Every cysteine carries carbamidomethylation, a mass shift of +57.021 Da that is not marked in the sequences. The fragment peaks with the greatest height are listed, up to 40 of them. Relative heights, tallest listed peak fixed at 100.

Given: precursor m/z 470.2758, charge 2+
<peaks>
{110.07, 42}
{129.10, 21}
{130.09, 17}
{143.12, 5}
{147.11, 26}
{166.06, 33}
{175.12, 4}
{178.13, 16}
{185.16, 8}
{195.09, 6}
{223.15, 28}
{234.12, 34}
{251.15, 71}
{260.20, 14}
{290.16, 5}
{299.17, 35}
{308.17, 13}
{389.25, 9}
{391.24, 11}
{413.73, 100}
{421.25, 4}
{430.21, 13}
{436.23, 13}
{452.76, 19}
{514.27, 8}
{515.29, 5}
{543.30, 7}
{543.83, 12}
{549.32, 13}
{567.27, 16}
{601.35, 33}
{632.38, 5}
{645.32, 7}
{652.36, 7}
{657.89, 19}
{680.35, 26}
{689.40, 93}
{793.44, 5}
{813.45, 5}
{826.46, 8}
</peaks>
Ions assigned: {"y1": 147.11, "y2": 260.20, "y3": 391.24, "y5": 632.38, "y6": 689.40, "y7": 826.46, "y7²⁺": 413.73, "b2": 251.15, "b3": 308.17, "b4": 421.25, "b5": 549.32, "b6": 680.35, "b7": 793.44, "y1-H2O": 129.10, "y1-NH3": 130.09, "b3-H2O": 290.16, "a2": 223.15, "a6": 652.36, "int(HG)": 195.09, "int(GLQ)": 299.17, "int(GLQM)": 430.21, "int(HGLQ)": 436.23, "H immonium": 110.07}
Match: LHGLQMLK
How sure: almost certain
Alternatives: n/a
Modified residues: none
Molecular formula: C42H74N12O10S
Error: -0.1 ppm
Explained intensity: 71%
From protein: Protein O-mannose kinase (POMK, Q9H5K3)

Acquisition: The sample was prepared from Homo sapiens. Fragmentation method: HCD.